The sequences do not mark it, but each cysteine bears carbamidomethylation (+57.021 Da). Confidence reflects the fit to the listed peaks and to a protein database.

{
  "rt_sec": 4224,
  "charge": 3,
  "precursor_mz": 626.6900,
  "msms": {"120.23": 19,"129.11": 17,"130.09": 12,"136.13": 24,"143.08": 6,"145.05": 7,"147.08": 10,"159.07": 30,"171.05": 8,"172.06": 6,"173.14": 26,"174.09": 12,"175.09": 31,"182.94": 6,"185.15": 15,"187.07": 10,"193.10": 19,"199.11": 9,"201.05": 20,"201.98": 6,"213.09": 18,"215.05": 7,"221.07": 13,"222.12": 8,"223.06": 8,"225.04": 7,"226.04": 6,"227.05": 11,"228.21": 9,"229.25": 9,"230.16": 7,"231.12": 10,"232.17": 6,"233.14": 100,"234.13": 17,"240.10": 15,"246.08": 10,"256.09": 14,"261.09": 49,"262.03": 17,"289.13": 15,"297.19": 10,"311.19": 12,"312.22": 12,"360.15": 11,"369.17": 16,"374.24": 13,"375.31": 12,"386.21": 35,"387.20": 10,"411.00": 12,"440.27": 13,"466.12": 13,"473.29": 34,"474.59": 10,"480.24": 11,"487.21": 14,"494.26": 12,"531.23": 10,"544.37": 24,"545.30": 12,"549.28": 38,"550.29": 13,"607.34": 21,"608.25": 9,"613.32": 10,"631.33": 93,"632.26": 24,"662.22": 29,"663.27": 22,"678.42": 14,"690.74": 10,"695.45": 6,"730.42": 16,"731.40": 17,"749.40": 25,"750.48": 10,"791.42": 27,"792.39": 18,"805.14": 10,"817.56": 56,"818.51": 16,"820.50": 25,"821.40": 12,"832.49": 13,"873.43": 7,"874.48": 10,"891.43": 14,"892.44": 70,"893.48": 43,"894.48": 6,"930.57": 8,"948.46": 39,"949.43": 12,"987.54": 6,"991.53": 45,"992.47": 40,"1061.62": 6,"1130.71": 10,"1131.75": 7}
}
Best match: ATLAHLAAAAGLSVSAVQAR 99%
Mods: none
Molecular formula: C81H140N26O25
Calculated mass: 1877.0483 Da
Error: -0.1 ppm
Matched intensity: 30%
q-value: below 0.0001
Peaks accounted for:
- y1, 175.09
- y2, 246.08
- y3, 374.24
- y4, 473.29
- y5, 544.37
- y6, 631.33
- y7, 730.42
- y9, 930.57
- y10, 987.54
- b2, 173.14
- b6, 607.34
- b7, 678.42
- b8, 749.40
- b9, 820.50
- b10, 891.43
- b11, 948.46
- b12, 1061.62
- b12^2, 531.23
- y6-18, 613.32
- b8-18, 731.40
- b10-18, 873.43
- a2, 145.05
- b5 or y10^2, 494.26
- y5+i, 545.30
- b6+i, 608.25
- y6+i, 632.26
- b8+i, 750.48
- b9+i, 821.40
- b11+i, 949.43

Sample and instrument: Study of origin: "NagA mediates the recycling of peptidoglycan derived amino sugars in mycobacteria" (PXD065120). organism=Mycolicibacterium smegmatis. Recorded for this sample: material: whole cells; medium: Middlebrook 7H9; time: mid-exponential phase (OD600 0.8); genotype: nagA deletion mutant. Protein digestion was performed with trypsin. The experiment used Orbitrap Fusion as its mass spectrometer. Fragment masses are of low resolution, good to about 0.5 m/z.